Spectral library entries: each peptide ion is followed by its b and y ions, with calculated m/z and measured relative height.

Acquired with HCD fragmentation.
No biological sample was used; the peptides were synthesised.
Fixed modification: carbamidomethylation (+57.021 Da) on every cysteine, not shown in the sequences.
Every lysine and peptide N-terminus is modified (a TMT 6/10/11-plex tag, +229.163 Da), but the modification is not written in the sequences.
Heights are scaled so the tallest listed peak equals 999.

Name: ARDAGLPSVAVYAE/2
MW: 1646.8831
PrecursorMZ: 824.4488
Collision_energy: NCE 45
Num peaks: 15
148.0604 338 y1
219.0975 353 y2
301.2073 73 b1
455.7690 309 b7(2+)
457.3084 73 b2
499.2850 999 b8(2+)
548.8193 426 b9(2+)
572.3354 176 b3
584.3378 147 b10(2+)
643.3725 44 b4
700.3940 132 b5
813.4780 323 b6
997.5628 235 b8
1096.6312 103 b9
1167.6683 59 b10

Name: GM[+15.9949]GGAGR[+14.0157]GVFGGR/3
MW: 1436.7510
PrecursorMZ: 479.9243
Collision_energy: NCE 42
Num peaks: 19
175.1190 480 y1
218.6188 30 y4(2+)
232.1404 40 y2
287.1917 90 b1
289.1619 270 y3
381.7221 40 y7(2+)
410.2328 30 y8(2+)
434.2271 180 b2
436.2303 569 y4
445.7514 100 y9(2+)
474.2621 230 y10(2+)
501.7712 150 b9(2+)
502.7729 999 y11(2+)
535.2987 150 y5
548.2700 50 b4
575.3055 40 b10(2+)
592.3202 899 y6
619.3071 30 b5
1002.5352 30 b9

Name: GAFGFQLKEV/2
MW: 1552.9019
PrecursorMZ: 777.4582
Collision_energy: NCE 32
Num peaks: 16
287.1917 200 b1
358.2288 420 b2
505.2972 350 b3
562.3187 160 b4
604.3867 300 y3
654.3975 689 b8(2+)
709.3871 230 b5
717.4708 270 y4
718.9188 999 b9(2+)
837.4457 360 b6
845.5294 180 y5
950.5297 240 b7
992.5978 70 y6
1049.6193 310 y7
1196.6876 190 y8
1267.7247 60 y9

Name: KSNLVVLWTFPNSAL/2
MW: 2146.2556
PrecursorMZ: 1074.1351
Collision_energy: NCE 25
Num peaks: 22
290.1711 10 y3
501.2667 999 y5
587.4281 30 b1
606.9077 320 b7(2+)
648.3351 250 y6
699.9473 230 b8(2+)
749.3828 80 y7
750.4711 390 b9(2+)
788.5031 20 b3
824.0054 250 b10(2+)
901.5871 40 b4
929.5532 70 b12(2+)
935.4622 110 y8
973.0692 130 b13(2+)
1000.6555 160 b5
1008.5878 150 b14(2+)
1048.5463 40 y9
1099.7240 240 b6
1212.8080 290 b7
1398.8873 160 b8
1499.9351 130 b9
1647.0034 140 b10

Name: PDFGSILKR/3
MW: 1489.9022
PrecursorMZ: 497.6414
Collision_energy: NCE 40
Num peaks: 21
175.1190 786 y1
266.6920 53 y2(2+)
323.2341 40 y3(2+)
379.7761 40 y4(2+)
423.2921 27 y5(2+)
442.2499 919 b2
451.8029 80 y6(2+)
525.3371 999 y7(2+)
532.3768 40 y2
582.8505 93 y8(2+)
589.3184 160 b3
646.3398 320 b4
658.9026 306 b8(2+)
733.3718 613 b5
758.5450 27 y4
845.5770 40 y5
846.4559 173 b6
902.5984 160 y6
959.5400 93 b7
1049.6669 93 y7
1164.6938 133 y8

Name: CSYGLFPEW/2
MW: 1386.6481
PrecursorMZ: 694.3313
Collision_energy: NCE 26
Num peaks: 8
205.0972 110 y1
334.1397 50 y2
431.1925 869 y3
578.2609 110 y4
697.3177 70 b4
810.4017 390 b5
957.4702 999 b6
1183.5656 90 b8

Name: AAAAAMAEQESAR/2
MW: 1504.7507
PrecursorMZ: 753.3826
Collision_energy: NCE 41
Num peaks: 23
175.1190 709 y1
246.1561 130 y2
301.2073 659 b1
333.1881 400 y3
372.2444 539 b2
443.2816 500 b3
462.2307 70 y4
514.3187 589 b4
585.3558 999 b5
590.2892 340 y5
716.3962 509 b6
719.3318 70 y6
787.4333 310 b7
790.3690 120 y7
916.4760 230 b8
921.4095 130 y8
992.4466 160 y9
1044.5345 50 b9
1063.4836 180 y10
1134.5208 180 y11
1173.5771 30 b10
1205.5579 250 y12
1260.6091 20 b11

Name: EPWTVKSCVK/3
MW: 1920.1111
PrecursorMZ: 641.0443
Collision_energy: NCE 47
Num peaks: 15
359.2128 999 b1
376.2757 440 y1
456.2656 180 b2
475.3441 140 y2
540.3360 40 y5(2+)
589.8702 20 y6(2+)
600.3631 20 b6(2+)
640.3940 30 y7(2+)
642.3448 90 b3
722.4068 280 y4
733.4337 20 y8(2+)
743.3926 90 b4
781.9601 30 y9(2+)
842.4610 40 b5
1079.6647 20 y5

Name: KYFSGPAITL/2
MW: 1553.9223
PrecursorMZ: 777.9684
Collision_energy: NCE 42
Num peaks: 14
132.1019 30 y1
233.1496 120 y2
521.3103 999 b5(2+)
569.8367 320 b6(2+)
587.4281 150 b1
605.3552 569 b7(2+)
661.8973 40 b8(2+)
712.4211 20 b9(2+)
750.4915 70 b2
897.5599 60 b3
984.5919 70 b4
1041.6133 170 b5
1138.6661 20 b6
1209.7032 60 b7